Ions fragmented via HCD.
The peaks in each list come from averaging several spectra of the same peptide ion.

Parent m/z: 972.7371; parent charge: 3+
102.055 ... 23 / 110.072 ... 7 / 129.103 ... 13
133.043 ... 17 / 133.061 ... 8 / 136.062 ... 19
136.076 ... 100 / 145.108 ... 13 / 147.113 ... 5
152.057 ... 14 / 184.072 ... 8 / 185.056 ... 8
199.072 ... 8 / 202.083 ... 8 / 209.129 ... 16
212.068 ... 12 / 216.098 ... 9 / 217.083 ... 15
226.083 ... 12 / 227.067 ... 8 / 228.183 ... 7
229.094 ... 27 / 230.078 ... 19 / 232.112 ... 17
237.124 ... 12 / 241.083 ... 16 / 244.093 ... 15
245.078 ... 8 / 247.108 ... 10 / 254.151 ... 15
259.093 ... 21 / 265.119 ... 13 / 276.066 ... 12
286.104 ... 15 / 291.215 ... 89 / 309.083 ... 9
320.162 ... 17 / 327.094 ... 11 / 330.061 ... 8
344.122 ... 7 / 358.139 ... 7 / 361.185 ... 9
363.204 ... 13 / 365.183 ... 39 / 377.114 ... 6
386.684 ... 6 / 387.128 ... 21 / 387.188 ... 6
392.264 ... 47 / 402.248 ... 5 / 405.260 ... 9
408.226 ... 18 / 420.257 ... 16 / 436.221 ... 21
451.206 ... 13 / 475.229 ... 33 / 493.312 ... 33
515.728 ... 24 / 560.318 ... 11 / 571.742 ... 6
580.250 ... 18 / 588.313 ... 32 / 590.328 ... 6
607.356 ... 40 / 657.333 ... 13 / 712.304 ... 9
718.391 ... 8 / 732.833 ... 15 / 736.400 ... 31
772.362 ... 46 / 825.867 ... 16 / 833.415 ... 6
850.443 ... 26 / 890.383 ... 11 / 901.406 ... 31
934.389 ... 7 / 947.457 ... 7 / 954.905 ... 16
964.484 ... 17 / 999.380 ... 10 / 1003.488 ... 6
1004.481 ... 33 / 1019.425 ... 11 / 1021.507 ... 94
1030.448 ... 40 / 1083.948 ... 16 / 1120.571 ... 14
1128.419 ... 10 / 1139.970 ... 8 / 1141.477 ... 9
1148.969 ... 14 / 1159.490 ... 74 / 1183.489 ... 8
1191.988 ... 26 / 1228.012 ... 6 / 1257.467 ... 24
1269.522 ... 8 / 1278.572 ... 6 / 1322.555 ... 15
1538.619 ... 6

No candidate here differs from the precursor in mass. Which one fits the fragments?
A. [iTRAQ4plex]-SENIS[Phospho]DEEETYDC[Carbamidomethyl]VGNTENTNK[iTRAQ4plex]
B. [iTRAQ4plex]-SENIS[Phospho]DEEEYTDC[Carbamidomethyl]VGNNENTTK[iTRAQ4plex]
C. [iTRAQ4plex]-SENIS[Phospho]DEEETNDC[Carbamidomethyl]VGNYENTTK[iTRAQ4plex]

(B)
Ion matches (b and y): 12 for A, 15 for B and 11 for C.

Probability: 99%
Interpreted peaks: 102.06 (imm(E)), 133.04 (imm(C(cam))), 136.08 (imm(Y)), 145.11 (tag ion), 199.07 (int TD-H2O), 216.10 (int NT), 217.08 (int TD), 226.08 (int EN-H2O), 227.07 (int DE-H2O), 229.09 (int NN), 237.12 (int YT-CO), 241.08 (int EE-H2O), 244.09 (int EN), 245.08 (int DE), 247.11 (int YT-H2O), 259.09 (int EE), 265.12 (int YT), 276.07 (int DC[Carbamidomethyl]), 291.22 (y1+), 358.14 (int NNE), 361.19 (b2+), 377.11 (int TDC[Carbamidomethyl]), 392.26 (y2+), 475.23 (b3+), 493.31 (y3+), 560.32 (a4+), 588.31 (b4+), 590.33 (y4-NH3+), 607.36 (y4+), 657.33 (b5-H3PO4+), 718.39 (y5-H2O+), 736.40 (y5+), 772.36 (b6-H3PO4+), 833.42 (y6-NH3+), 850.44 (y6+), 901.41 (b7-H3PO4+), 947.46 (y7-NH3+), 964.48 (y7+), 999.38 (b7+), 1003.49 (y8-H2O+), 1004.48 (y8-NH3+), 1021.51 (y8+), 1030.45 (b8-H3PO4+), 1120.57 (y9+), 1128.42 (b8+), 1159.49 (b9-H3PO4+), 1257.47 (b9+), 1269.52 (y20-H2O++), 1322.56 (b10-H3PO4+), 1538.62 (b12-H3PO4+)